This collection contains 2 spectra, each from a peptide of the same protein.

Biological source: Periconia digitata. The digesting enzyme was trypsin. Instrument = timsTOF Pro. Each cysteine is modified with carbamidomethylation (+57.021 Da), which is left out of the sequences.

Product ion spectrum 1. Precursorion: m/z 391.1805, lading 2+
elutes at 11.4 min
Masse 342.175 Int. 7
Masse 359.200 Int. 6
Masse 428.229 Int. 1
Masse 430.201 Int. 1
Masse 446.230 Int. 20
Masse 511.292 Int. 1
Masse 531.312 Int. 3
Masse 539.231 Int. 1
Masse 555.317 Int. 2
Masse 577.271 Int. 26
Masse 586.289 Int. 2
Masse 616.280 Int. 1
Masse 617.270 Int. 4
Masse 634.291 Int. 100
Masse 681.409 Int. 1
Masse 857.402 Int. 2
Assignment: FGMSPSR [0.99]
Assignments:
634.291,y6
577.271,y5
446.230,y4
342.175,y3-NH3
359.200,y3
617.270,y6-NH3
616.280,y6-H2O
428.229,y4-H2O

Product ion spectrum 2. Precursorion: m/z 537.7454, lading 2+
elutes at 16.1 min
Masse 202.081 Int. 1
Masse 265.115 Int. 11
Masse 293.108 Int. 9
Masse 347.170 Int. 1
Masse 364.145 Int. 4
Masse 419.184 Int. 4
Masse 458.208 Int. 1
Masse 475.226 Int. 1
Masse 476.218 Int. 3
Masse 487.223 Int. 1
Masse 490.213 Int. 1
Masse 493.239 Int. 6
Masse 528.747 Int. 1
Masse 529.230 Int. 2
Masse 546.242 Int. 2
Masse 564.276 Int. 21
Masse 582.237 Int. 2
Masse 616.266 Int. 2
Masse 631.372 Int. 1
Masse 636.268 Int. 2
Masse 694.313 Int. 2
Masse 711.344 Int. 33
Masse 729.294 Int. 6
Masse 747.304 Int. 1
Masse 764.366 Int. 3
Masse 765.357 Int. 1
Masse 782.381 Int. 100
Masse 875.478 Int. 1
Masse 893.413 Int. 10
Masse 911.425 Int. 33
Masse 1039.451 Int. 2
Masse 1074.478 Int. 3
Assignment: YEAFAQSMK [0.99]
Assignments:
782.381,y7
711.344,y6
911.425,y8
564.276,y5
265.115,a2
893.413,y8-H2O
293.108,b2
493.239,y4
364.145,b3
476.218,y4-NH3
764.366,y7-H2O
1074.478,prec
529.230,prec-NH3²⁺
694.313,y6-NH3
347.170,y3-H2O
765.357,y7-NH3
528.747,prec-H2O²⁺
475.226,y4-H2O

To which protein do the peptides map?
Cell division control protein 48 (PDIGIT_LOCUS14113, A0A9W4XYZ5).

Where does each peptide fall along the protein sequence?
FGMSPSR (524-530), YEAFAQSMK (776-784).

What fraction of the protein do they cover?
The peptides include 16 of the 819 residues of the protein (2%).